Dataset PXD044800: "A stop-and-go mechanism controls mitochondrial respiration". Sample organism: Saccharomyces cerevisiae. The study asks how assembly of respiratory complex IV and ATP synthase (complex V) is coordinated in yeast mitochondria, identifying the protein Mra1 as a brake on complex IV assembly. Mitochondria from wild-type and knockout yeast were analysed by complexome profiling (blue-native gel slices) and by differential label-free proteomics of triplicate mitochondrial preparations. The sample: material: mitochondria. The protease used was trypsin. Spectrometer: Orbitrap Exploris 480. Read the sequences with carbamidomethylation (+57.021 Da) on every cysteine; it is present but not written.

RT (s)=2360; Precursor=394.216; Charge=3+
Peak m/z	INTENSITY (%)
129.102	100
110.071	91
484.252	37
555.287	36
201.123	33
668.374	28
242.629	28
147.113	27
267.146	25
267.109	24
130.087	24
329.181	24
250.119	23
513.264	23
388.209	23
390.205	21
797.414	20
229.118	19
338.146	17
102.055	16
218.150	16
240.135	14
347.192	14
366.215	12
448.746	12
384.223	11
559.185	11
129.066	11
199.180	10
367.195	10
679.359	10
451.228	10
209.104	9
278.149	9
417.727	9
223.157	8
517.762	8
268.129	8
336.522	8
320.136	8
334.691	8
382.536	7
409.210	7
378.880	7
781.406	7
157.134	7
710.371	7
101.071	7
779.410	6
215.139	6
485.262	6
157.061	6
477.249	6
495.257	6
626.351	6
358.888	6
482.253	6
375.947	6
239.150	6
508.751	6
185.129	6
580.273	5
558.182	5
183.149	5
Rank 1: (fo)-QKVELAHEAK - 85%
Modifications: formylation on the N-terminus | Elemental formula: C51H85N15O17 | Calculated monoisotopic mass: 1179.6248 Da | Matched intensity: 83% | Cleavages seen: 9 of 9 | Source protein: ATP synthase subunit 4, mitochondrial (ATP4, P05626) | Position in protein: 177-186 | Protein's organism: Saccharomyces cerevisiae | Observed mass: 1179.626 Da
Assignments: immonium Q at 101.071, immonium E at 102.055, immonium H at 110.071, a1 at 129.066, y1-H2O at 129.102, y1-NH3 at 130.087, y1 at 147.113, b1 at 157.061, int(LA-CO) at 157.134, int(LA) at 185.129, y2-NH3 at 201.123, int(AH) at 209.104, y2 at 218.150, int(VE) at 229.118, y4^2 at 242.629, int(HE) at 267.109, b2-H2O at 267.146, b2-NH3 at 268.129, y5^2 at 278.149, int(AHE-H2O) at 320.136, y3-H2O at 329.181, y6^2 at 334.691, int(AHE) at 338.146, y3 at 347.192, b3-H2O at 366.215, b3-NH3 at 367.195, b3 at 384.223, precursor-H2O^3 at 388.209, y7-H2O^2 at 390.205, b7-NH3^2 at 409.210, b7^2 at 417.727, y8^2 at 448.746, int(ELAH) at 451.228, b8^2 at 482.253, y4 at 484.252, b4-H2O at 495.257, b4 at 513.264, b9^2 at 517.762, y5 at 555.287, b5 at 626.351, y6 at 668.374, y7-H2O at 779.410, y7 at 797.414